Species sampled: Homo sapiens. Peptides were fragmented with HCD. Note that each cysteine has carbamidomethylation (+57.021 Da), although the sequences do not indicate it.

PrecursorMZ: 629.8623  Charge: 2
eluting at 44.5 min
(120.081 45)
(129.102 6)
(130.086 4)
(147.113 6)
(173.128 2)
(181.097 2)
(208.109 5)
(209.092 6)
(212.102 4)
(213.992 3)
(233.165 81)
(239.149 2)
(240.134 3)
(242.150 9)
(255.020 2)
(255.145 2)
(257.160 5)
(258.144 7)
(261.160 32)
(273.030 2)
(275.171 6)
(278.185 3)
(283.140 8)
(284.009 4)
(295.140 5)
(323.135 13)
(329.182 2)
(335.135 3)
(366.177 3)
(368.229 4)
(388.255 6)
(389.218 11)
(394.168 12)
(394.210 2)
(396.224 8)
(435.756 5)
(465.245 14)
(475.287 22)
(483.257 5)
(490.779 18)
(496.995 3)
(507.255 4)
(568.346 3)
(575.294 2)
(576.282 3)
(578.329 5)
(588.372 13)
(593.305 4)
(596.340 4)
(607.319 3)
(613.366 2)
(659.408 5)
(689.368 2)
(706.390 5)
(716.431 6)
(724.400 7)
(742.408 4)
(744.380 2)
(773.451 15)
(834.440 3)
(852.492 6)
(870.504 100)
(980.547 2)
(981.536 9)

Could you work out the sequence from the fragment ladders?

Precursor neutral mass is 1257.710 Da (m/z 629.8623, charge state 2+).

y series, C-terminal end first, starting from the mass of water plus a proton (19.018):
y1 147.113: +128.095 = K
y2 275.171: +128.058 = Q
y3 388.255: +113.084 = L/I
y4 475.287: +87.032 = S
y5 588.372: +113.085 = L/I
y6 659.408: +71.036 = A
y7 716.431: +57.023 = G
y8 773.451: +57.020 = G
y9 870.504: +97.053 = P
Step from the last y ion to MH+: 388.21 = an unassigned stretch

Reading from the N-terminal end, the b series starts at a proton (1.007):
b2 261.160: +260.153 = a gap that fits F + L/I (order open)
b3 389.218: +128.058 = Q

So far the sequence reads <gap 260.153>QPGGALSLQK, with masses in place of the unread parts. Mass does not tell L from I, so L stands for either.

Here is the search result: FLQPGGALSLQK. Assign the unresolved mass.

260.153 Da is FL, whose residues add up to 260.152.
Peptide mass: 1257.708 Da (calculated).

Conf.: very high
Peak identities: Imm-F at 120.081; y1-H2O at 129.102; y1-NH3 at 130.086; y1 at 147.113; internal PGG at 212.102; a2 at 233.165; internal LQ at 242.150; y2-H2O at 257.160; y2-NH3 at 258.144; b2 at 261.160; y2 at 275.171; internal QPG at 283.140; internal SLQ at 329.182; y3 at 388.255; b3 at 389.218; internal LQPG at 396.224; y9++ at 435.756; y4 at 475.287; internal PGGALS at 483.257; y10-H2O++ at 490.779; y5 at 588.372; y6 at 659.408; y7 at 716.431; y8 at 773.451; y9-H2O at 852.492; y9 at 870.504; y10-H2O at 980.547; y10-NH3 at 981.536